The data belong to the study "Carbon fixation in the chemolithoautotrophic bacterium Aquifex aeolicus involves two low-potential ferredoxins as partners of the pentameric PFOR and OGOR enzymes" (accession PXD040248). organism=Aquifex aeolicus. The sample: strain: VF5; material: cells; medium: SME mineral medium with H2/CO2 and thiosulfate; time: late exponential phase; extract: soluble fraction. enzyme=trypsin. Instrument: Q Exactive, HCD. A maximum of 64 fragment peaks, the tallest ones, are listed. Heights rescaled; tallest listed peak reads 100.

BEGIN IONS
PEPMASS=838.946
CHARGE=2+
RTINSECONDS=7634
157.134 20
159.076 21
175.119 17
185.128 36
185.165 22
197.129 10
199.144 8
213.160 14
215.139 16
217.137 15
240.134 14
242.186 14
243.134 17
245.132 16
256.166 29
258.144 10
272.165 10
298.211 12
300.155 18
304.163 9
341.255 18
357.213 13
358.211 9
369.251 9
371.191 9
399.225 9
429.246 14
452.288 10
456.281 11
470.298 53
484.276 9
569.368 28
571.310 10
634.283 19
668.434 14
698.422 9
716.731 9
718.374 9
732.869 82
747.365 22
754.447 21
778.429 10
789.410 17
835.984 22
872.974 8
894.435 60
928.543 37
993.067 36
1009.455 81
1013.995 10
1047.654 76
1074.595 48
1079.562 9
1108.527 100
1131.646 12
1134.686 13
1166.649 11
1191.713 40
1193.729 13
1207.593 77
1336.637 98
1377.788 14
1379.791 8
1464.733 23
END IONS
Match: VLKEVVDFLNSEER (very high, 99%)
Formula: C74H121N19O25
Calculated mass: 1675.8781 Da
Matched intensity: 54%
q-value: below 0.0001
From protein: PLD phosphodiesterase domain-containing protein (aq_1852, O67704)
Stretches of unproven order: N10-E12
Peak labels: y1 175.119, y2 304.163, y5 634.283, y6 747.365, y7 894.435, y8 1009.455, y9 1108.527, y10 1207.593, y11 1336.637, y12 1464.733, y12^2 732.869, y13^2 789.410, b2 213.160, b3 341.255, b4 470.298, b5 569.368, b6 668.434, b4-H2O 452.288, a2 185.165, internal VV 199.144, internal KE-H2O 240.134, internal LK 242.186, internal KE 258.144, internal KEV 357.213, internal KEVV 456.281